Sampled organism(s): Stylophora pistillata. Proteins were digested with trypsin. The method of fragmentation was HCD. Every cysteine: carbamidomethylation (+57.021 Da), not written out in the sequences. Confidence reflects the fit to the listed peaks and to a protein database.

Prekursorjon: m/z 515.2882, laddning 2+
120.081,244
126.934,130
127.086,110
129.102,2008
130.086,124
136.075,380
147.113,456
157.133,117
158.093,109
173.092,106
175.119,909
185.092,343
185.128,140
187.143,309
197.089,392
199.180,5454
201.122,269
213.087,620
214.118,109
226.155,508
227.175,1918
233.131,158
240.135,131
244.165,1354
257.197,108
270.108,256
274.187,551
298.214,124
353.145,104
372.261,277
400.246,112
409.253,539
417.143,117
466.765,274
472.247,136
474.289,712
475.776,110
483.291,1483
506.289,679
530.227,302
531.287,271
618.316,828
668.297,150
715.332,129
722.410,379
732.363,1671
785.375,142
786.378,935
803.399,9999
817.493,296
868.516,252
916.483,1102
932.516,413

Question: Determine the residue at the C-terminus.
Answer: R (arginine).

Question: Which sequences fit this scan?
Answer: IIANSQEVR (confident)

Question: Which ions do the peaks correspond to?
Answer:
mz,ion
175.119,y1
274.187,y2
531.287,y4
618.316,y5
732.363,y6
803.399,y7
916.483,y8
227.175,b2
298.214,b3
158.093,y1-NH3
715.332,y6-NH3
786.378,y7-NH3
199.180,a2
157.133,internal IA-CO
185.128,internal IA

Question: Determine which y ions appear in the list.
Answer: y1, y2, y4, y5, y6, y7 and y8.